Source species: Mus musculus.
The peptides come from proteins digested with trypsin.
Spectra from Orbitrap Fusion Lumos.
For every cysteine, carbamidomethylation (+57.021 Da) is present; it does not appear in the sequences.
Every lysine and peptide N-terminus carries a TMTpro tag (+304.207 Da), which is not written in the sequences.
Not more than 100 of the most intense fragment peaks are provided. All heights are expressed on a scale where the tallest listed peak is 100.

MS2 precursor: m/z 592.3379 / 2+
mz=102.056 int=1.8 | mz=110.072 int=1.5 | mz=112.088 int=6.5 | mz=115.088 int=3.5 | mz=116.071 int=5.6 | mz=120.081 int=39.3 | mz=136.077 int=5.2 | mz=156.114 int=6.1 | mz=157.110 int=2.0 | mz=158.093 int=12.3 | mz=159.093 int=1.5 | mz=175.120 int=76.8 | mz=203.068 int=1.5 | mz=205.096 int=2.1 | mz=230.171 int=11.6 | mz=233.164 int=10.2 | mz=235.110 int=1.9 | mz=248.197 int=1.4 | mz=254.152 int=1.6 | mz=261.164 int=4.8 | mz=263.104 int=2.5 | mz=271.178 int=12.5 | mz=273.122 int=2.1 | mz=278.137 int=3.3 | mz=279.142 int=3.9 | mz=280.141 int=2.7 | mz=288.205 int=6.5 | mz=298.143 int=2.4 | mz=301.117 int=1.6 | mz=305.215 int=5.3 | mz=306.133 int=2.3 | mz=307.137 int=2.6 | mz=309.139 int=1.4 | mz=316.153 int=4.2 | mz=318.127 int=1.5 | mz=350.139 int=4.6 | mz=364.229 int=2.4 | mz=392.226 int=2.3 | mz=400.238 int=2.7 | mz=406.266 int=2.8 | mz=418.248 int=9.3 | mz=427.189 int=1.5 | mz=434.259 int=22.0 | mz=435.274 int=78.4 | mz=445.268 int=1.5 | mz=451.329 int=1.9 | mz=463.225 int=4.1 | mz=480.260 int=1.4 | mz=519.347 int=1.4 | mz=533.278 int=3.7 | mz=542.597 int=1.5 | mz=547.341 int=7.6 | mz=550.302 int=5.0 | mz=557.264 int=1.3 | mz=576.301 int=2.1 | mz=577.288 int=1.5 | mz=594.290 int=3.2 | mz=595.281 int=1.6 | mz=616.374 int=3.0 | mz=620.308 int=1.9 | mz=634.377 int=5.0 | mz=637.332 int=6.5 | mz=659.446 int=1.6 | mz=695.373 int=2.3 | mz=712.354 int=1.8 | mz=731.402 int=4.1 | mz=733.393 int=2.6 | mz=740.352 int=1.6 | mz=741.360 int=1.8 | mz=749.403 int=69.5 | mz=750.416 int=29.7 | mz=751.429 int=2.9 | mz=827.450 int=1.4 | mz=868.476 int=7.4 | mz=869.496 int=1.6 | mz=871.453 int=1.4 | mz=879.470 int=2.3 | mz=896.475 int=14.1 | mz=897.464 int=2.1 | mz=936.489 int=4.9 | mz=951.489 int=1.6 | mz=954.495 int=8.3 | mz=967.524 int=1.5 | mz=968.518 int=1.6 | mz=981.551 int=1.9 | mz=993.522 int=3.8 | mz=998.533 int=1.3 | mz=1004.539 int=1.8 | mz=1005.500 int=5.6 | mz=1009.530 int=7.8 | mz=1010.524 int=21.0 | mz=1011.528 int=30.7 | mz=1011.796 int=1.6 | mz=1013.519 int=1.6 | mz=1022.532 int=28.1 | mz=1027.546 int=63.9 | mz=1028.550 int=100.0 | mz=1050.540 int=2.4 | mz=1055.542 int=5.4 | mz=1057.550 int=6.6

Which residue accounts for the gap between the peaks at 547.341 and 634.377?
The difference is 87.036, which corresponds to serine (S), residue mass 87.032.

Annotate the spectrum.
175.120 -> y1 +R, 288.205 -> y2 +L, 435.274 -> y3 +F, 550.302 -> y4 +D, 637.332 -> y5 +S, 750.416 -> y6 +L, 434.259 -> b1 +E, 547.341 -> b2 +L, 634.377 -> b3 +S, 749.403 -> b4 +D, 896.475 -> b5 +F, 157.110 -> y1-H2O, 158.093 -> y1-NH3, 271.178 -> y2-NH3, 418.248 -> y3-NH3, 533.278 -> y4-NH3, 620.308 -> y5-NH3, 733.393 -> y6-NH3, 406.266 -> a1, 519.347 -> a2, 868.476 -> a5, 203.068 -> internal SD, 235.110 -> internal DF-CO, 263.104 -> internal DF, 298.143 -> internal LSD-H2O, 316.153 -> internal LSD, 350.139 -> internal SDF, 102.056 -> imm. E, 112.088 -> imm. R-NH3, 120.081 -> imm. F, 305.215 -> intact tag

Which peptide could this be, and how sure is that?
ELSDFLR
Confidence: probable, 95%

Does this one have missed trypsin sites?
None present.

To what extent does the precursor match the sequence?
The calculated m/z comes out at 592.3357, for an error of +3.6 ppm.